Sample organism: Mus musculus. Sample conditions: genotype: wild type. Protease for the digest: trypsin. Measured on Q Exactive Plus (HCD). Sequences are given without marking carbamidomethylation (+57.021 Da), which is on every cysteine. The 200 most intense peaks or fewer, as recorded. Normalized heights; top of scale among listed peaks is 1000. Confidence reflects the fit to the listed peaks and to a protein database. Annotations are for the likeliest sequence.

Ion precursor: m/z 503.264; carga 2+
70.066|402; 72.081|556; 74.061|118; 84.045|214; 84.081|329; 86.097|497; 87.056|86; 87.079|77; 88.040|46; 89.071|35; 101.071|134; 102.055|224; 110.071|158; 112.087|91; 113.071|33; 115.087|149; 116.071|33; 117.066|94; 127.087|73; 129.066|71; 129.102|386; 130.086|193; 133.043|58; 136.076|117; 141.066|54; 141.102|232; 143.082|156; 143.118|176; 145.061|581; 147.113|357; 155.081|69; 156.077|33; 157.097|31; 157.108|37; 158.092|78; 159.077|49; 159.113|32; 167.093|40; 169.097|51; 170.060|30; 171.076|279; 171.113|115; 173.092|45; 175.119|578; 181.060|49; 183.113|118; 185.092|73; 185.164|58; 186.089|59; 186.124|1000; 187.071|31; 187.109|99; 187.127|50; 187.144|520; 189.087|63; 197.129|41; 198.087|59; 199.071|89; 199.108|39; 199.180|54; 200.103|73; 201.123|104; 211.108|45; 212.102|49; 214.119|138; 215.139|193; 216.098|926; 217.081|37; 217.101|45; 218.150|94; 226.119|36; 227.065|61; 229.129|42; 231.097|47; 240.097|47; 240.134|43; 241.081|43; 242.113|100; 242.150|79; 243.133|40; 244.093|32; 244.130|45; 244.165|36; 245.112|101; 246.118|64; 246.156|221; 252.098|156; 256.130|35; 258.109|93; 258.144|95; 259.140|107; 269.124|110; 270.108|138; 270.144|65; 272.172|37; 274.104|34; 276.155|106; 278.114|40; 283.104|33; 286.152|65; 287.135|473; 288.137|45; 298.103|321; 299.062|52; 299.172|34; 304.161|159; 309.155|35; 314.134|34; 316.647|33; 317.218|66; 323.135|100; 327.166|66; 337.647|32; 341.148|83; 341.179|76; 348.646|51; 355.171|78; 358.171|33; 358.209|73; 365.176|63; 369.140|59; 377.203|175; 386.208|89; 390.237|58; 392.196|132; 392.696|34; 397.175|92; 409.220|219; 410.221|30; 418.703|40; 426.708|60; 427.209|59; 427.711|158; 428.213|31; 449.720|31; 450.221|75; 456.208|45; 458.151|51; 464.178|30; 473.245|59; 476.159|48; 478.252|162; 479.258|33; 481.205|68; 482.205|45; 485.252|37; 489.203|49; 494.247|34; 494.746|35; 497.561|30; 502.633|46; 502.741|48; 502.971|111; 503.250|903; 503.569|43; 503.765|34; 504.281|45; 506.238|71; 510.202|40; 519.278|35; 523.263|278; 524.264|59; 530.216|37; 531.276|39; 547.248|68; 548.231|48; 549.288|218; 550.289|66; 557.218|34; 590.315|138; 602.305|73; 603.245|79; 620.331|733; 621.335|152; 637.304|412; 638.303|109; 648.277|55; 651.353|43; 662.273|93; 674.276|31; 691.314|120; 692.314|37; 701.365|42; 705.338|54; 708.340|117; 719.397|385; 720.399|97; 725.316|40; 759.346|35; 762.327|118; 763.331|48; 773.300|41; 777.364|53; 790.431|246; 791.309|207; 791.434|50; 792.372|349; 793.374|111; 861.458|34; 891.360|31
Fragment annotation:
m/z 147.113: y(1)+ +K
m/z 276.155: y(2)+ +E
m/z 377.203: y(3)+ +T
m/z 478.252: y(4)+ +T
m/z 549.288: y(5)+ +A
m/z 620.331: y(6)+ +A
m/z 719.397: y(7)+ +V
m/z 790.431: y(8)+ +A
m/z 145.061: b(2)+ +SG
m/z 216.098: b(3)+ +A
m/z 287.135: b(4)+ +A
m/z 129.102: y(1)-H2O+
m/z 130.086: y(1)-NH3+
m/z 258.144: y(2)-H2O+
m/z 531.276: y(5)-H2O+
m/z 198.087: b(3)-H2O+
m/z 269.124: b(4)-H2O+
m/z 117.066: a(2)+
m/z 259.140: a(4)+
m/z 494.746: precursor-NH3++
m/z 200.103: internal GAA
m/z 226.119: internal AAT-H2O
m/z 242.150: internal AAV
m/z 244.130: internal AAT
m/z 299.172: internal GAAV
m/z 72.081: imm. V
m/z 74.061: imm. T
m/z 84.045: imm. E-H2O
m/z 84.081: imm. K-NH3
m/z 102.055: imm. E
m/z 217.101: b(3)+ isotope
m/z 288.137: b(4)+ isotope
m/z 479.258: y(4)+ isotope
m/z 550.289: y(5)+ isotope
m/z 621.335: y(6)+ isotope
m/z 720.399: y(7)+ isotope
m/z 791.434: y(8)+ isotope
Top candidate: SGAAVAATTEK
Chance of being right: 99%
Molecular formula: C41H72N12O17; Monoisotopic mass: 1004.5138 Da; Bonds covered: 9 of 10; Taxon: Mus musculus; Termini: one end was not made by the enzyme